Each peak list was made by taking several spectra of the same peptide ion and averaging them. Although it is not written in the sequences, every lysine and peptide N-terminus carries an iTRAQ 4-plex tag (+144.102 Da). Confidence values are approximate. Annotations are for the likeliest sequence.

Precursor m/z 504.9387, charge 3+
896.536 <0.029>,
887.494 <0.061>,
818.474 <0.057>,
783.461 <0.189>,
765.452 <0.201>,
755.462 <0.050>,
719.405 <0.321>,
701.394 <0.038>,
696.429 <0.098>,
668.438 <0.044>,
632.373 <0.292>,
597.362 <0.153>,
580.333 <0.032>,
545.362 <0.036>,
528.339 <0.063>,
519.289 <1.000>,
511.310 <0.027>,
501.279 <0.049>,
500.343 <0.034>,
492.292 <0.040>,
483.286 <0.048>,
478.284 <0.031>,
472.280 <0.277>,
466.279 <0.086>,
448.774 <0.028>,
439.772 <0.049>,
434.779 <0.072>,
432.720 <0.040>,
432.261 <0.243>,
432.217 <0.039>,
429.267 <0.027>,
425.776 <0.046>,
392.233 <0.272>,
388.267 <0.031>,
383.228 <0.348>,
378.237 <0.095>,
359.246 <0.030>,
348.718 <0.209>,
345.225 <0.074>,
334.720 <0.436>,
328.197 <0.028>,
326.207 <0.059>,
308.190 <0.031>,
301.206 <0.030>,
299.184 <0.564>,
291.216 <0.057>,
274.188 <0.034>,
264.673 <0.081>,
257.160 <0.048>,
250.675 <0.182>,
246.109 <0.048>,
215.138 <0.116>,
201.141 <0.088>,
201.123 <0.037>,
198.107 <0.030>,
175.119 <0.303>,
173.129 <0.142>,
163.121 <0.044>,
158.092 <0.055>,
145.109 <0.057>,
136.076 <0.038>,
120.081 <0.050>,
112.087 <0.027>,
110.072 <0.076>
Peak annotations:
175.119	y1 +R
274.188	y2 +V
345.225	y3 +A
432.261	y4 +S
519.289	y5 +S
632.373	y6 +I
719.405	y7 +S
818.474	y8 +V
429.267	b2 +RQ
215.138	b2 2+
528.339	b3 +V
264.673	b3 2+
158.092	y1-NH3
257.160	y2-NH3
328.197	y3-NH3
501.279	y5-H2O
701.394	y7-H2O
887.494	y9-H3PO4
511.310	b3-NH3
597.362	b4-H3PO4
299.184	b4-H3PO4 2+
696.429	b5-H3PO4
348.718	b5-H3PO4 2+
783.461	b6-H3PO4
392.233	b6-H3PO4 2+
432.217	b6-H2O 2+
896.536	b7-H3PO4
448.774	b7-H3PO4 2+
492.292	b8-H3PO4 2+
500.343	a3
472.280	parent-H3PO4 3+
173.129	internal SI-CO
201.123	internal SI
246.109	internal SSA
112.087	R-NH3 immonium
145.109	intact tag
432.720	b6-H2O 2+ 13C
Peptide: RQVS(+79.97)VSISSAVR, 99%
Molecular formula: C57[13C]3H110N20[15N]O22P
Residues whose order the peaks leave open: R1-Q2

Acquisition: The sample is from Mus musculus. Spectra were acquired by HCD fragmentation.